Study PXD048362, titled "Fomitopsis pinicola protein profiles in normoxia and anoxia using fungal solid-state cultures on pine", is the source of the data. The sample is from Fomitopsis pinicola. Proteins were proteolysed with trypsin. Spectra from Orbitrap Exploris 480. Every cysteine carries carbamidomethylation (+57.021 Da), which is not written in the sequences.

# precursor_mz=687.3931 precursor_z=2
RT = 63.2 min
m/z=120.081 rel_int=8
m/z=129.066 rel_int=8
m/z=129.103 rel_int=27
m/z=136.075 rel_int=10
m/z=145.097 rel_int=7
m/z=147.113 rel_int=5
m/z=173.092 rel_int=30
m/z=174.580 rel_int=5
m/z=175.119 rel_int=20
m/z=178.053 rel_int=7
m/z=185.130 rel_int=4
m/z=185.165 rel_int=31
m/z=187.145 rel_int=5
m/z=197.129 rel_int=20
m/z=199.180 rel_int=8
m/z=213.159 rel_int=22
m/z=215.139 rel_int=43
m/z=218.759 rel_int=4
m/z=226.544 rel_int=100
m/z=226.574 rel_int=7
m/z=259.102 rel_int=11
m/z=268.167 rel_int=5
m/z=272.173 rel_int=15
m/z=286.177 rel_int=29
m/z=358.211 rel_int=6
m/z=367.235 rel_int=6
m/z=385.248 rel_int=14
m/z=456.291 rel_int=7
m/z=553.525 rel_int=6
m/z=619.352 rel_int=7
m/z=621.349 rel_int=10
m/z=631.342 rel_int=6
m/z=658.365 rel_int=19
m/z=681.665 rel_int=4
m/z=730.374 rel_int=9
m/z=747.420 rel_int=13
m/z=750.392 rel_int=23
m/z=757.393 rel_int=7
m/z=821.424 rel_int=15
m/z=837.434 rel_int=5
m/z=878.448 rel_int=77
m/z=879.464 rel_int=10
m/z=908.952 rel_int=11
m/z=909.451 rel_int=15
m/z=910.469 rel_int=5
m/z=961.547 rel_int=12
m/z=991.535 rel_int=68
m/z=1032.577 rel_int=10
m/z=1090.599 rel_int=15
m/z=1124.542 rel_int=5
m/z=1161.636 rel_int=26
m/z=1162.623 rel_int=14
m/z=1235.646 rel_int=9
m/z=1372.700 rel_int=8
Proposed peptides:
  IVEATLQYAIPR, secure, 99%
Modified residues: none | Mass error: +0.1 ppm | Share of listed intensity explained: 26% | Bond coverage: 9 of 11 | Neutral mass: 1372.772 Da | Stretches of unproven order: I1-V2, T5-L6
Peak assignments: 175.119 (y1), 272.173 (y2), 385.248 (y3), 456.291 (y4), 619.352 (y5), 747.420 (y6), 961.547 (y8), 1032.577 (y9), 1161.636 (y10), 213.159 (b2), 730.374 (y6-NH3), 185.165 (a2), 268.167 (int ATL-H2O), 286.177 (int ATL), 136.075 (Imm-Y)
Probably co-isolated: EIGSNVSHEDIKEFLWR (3+), giving 621.349 (y4), 750.392 (y5), 1235.646 (y9), 1372.700 (y10)